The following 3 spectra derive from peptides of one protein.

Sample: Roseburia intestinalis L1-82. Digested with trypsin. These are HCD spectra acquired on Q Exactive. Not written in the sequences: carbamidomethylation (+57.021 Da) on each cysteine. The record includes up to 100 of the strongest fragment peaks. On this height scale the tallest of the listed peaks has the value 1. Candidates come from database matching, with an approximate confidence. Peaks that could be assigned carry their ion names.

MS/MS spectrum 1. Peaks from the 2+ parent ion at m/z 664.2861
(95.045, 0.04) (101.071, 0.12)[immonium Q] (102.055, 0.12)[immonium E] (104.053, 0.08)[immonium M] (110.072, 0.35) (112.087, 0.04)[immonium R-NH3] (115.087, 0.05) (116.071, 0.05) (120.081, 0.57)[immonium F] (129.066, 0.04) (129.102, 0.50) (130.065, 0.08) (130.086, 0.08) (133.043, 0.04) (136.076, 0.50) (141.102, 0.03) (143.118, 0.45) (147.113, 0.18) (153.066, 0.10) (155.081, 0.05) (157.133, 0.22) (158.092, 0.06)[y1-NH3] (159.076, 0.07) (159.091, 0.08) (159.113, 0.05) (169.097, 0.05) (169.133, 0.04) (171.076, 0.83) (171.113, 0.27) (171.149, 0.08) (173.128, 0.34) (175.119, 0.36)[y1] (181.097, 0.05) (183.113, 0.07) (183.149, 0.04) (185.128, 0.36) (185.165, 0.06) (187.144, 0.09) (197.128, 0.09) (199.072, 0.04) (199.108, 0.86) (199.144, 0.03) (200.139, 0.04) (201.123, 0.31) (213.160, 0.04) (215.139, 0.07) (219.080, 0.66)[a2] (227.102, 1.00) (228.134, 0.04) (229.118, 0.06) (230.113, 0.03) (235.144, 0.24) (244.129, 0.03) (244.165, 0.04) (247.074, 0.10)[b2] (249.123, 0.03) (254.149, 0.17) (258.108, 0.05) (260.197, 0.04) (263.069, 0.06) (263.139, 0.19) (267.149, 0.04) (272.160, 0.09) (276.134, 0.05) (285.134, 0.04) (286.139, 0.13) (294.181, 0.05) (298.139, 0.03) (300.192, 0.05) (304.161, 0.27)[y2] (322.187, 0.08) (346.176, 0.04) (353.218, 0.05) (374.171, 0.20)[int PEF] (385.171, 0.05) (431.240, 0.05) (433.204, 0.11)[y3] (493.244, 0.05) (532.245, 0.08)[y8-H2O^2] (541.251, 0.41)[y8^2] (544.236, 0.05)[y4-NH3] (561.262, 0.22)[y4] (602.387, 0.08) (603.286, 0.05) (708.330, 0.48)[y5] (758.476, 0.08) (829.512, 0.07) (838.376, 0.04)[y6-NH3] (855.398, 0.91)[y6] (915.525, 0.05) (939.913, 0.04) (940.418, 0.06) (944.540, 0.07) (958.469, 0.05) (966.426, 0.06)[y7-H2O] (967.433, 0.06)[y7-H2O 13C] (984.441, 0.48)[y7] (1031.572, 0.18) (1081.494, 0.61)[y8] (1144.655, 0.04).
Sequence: DMPEFFQEER (confident)

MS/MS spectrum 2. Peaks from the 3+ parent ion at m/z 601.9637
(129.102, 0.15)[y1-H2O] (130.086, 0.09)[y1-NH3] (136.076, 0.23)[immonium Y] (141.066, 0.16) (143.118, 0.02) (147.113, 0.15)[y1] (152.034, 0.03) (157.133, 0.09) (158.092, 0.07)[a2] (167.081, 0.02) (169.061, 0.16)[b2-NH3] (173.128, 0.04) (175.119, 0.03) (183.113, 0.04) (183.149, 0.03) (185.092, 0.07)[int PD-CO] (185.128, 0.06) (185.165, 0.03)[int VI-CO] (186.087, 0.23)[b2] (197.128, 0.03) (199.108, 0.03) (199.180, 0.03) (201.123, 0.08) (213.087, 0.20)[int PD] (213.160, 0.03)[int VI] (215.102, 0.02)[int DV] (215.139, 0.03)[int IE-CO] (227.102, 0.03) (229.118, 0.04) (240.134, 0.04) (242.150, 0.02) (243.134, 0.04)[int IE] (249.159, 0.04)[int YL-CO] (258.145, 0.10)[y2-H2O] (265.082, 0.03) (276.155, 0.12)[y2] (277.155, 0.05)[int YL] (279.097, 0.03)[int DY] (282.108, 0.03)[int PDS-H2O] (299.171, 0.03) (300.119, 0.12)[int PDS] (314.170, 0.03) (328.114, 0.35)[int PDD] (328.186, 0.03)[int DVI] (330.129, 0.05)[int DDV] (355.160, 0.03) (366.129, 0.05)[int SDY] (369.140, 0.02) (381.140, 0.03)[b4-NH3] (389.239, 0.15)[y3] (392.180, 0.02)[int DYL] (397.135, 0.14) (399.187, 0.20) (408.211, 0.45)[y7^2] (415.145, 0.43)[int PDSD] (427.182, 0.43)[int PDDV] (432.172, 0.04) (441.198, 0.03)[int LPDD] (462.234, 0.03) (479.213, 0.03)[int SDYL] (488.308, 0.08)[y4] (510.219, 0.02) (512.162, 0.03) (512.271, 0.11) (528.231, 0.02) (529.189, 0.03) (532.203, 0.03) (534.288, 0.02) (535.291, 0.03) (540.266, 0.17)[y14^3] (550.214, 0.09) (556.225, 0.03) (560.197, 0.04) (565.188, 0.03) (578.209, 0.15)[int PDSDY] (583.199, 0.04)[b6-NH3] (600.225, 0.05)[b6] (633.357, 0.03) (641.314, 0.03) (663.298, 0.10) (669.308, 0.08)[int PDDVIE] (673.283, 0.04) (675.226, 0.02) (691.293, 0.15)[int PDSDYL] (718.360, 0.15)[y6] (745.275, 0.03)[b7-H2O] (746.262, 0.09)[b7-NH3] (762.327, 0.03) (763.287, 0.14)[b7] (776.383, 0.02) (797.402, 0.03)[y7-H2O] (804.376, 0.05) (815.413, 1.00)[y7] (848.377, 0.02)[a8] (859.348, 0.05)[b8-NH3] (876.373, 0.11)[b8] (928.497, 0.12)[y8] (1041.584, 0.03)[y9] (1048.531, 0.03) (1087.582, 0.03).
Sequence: ANPDSDYLLPDDVIEK (confident)

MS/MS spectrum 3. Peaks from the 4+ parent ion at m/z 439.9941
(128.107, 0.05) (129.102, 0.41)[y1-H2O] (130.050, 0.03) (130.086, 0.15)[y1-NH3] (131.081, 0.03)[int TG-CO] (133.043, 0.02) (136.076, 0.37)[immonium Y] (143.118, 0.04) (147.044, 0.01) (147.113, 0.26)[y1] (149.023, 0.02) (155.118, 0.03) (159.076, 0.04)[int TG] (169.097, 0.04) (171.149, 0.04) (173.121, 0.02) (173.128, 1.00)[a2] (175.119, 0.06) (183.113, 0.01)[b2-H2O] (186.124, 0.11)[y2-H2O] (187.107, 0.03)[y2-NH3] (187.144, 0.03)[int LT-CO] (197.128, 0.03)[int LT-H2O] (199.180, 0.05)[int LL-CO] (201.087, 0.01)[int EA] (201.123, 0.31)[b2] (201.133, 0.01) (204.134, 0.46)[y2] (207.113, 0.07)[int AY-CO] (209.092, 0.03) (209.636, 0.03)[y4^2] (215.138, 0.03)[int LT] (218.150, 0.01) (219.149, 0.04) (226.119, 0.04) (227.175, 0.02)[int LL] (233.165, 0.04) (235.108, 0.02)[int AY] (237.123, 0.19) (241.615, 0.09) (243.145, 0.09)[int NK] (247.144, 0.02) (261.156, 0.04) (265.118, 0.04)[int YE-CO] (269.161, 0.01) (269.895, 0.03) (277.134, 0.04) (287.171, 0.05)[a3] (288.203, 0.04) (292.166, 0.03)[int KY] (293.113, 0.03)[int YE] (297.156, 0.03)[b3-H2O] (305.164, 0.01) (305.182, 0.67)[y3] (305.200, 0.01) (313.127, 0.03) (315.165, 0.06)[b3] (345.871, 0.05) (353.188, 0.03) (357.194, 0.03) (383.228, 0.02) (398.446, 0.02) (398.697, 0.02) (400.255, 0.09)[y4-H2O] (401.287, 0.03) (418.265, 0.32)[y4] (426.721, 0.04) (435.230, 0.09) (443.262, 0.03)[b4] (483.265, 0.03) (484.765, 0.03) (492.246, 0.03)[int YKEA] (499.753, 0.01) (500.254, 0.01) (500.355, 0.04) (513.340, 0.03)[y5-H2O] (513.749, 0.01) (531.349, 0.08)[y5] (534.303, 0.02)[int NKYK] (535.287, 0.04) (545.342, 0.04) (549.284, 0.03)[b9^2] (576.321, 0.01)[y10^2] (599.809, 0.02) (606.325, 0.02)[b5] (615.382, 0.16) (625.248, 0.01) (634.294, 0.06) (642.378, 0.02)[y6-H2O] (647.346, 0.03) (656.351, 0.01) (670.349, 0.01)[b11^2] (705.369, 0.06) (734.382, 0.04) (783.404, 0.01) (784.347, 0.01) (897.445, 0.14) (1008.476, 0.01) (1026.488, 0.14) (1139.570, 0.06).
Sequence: TVNKYKEAYELLTGK (confident)

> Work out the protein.
Phosphoribosylaminoimidazole-succinocarboxamide synthase (purC, C7GDM8).

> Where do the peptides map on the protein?
DMPEFFQEER (88-97), ANPDSDYLLPDDVIEK (271-286), TVNKYKEAYELLTGK (287-301).

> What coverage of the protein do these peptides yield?
The peptides include 41 of the 304 residues of the protein (13%).